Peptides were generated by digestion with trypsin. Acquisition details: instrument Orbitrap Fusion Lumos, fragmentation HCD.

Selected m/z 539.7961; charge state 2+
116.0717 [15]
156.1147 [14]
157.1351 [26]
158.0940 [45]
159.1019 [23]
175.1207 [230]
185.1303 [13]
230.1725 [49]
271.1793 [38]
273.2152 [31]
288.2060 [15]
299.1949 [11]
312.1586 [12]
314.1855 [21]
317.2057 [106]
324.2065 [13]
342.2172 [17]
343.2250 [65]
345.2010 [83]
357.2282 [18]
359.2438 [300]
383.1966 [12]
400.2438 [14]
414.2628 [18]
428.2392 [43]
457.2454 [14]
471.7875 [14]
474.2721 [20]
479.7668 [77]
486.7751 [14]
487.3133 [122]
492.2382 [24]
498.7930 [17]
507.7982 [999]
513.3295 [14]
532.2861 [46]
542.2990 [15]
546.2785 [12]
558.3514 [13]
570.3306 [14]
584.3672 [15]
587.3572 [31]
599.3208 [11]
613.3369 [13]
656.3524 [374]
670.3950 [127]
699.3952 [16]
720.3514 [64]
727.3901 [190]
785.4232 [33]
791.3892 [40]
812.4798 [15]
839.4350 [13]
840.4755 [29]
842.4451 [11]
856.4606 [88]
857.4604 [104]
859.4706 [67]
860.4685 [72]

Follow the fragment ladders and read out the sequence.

Precursor (2+) at m/z 539.7961: neutral mass 1077.578 Da.

y series (read from the C-terminus; start 19.018, water plus a proton):
y1 175.1207: +156.1029 = R
y2 288.2060: +113.0853 = L/I
y3 359.2438: +71.0378 = A
y4 474.2721: +115.0283 = D
y5 587.3572: +113.0851 = L/I
From the last y ion to the intact peptide (MH+): 491.23 = a gap (could be D + M(+15.99), or M + M, after taking off the terminal +229.16, in either order)

Beginning at a proton (1.007), read the b ions from the N-terminus:
b1 345.2010: +344.1937 = D with the terminal +229.16
b2 492.2382: +147.0372 = M(+15.99)
b4 720.3514: +228.1132 = a gap (could be D + L/I, or E + V, or M + P, in either order)
b5 791.3892: +71.0378 = A
Between the last b ion and the whole peptide (MH+ - H2O): 269.19 = a gap (could be L/I + R, in either order)

The spectrum is assigned to (tmt)-DM(ox)IDAIR, calculated mass 1077.569 Da. These steps cannot tell L from I.

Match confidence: 99%
Fragment matches:
| m/z | ion |
|---|---|
| 175.1207 | y1 |
| 288.2060 | y2 |
| 359.2438 | y3 |
| 474.2721 | y4 |
| 587.3572 | y5 |
| 345.2010 | b1 |
| 492.2382 | b2 |
| 720.3514 | b4 |
| 791.3892 | b5 |
| 158.0940 | y1-17 |
| 271.1793 | y2-17 |
| 342.2172 | y3-17 |
| 457.2454 | y4-17 |
| 570.3306 | y5-17 |
| 670.3950 | y6-64 |
| 428.2392 | b2-64 |
| 656.3524 | b4-64 |
| 727.3901 | b5-64 |
| 840.4755 | b6-64 |
| 317.2057 | a1 |
| 507.7982 | parent-64^2 |
| 230.1725 | whole tag |